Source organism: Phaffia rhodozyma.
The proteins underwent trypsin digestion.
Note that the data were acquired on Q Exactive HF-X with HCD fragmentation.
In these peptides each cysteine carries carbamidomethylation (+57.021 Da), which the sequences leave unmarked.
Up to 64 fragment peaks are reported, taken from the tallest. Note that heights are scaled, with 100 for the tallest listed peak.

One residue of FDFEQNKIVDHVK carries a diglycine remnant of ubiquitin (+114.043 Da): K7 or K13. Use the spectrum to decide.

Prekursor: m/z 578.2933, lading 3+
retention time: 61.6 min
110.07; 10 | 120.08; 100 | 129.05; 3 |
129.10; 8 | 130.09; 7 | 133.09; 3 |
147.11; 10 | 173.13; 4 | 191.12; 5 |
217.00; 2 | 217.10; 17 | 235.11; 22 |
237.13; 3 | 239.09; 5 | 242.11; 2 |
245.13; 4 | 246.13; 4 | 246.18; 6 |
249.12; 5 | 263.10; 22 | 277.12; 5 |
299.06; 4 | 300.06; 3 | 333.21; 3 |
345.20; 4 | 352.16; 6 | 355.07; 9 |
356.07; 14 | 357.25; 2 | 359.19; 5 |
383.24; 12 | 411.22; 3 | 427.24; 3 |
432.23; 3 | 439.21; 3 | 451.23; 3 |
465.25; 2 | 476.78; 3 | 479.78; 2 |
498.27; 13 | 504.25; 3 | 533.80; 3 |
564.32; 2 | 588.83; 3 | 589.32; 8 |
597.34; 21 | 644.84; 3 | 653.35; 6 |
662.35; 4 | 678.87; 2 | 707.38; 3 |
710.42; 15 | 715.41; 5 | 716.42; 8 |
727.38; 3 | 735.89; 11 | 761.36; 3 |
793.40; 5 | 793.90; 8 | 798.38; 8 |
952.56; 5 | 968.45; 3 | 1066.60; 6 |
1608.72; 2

The answer is K7, corresponding to FDFEQNK[GG]IVDHVK. Take y4 at 498.27, y5 at 597.34 and y6 at 710.42: this evidence fits K7 and not K13.

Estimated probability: 0.99
Peak assignments: 120.08 -> immonium F | 235.11 -> a2 | 263.10 -> b2 | 597.34 -> y5 | 710.42 -> y6 | 498.27 -> y4 | 383.24 -> y3 | 735.89 -> y11^2+ | 147.11 -> y1 | 110.07 -> immonium H | 793.90 -> y12^2+ isotope | 129.10 -> y1-H2O | 589.32 -> y9-NH3^2+ | 130.09 -> y1-NH3 | 246.18 -> y2 | 352.16 -> internal VDH | 653.35 -> y10-H2O^2+ | 1066.60 -> y8 | 249.12 -> internal FE-CO | 277.12 -> internal FE | 952.56 -> y7 | 793.40 -> y12^2+ | 662.35 -> y10^2+ | 451.23 -> internal VDHV | 237.13 -> internal HV | 588.83 -> y9-H2O^2+ | 533.80 -> y8^2+ | 476.78 -> y7^2+ | 727.38 -> y11-NH3^2+ | 465.25 -> internal IVDH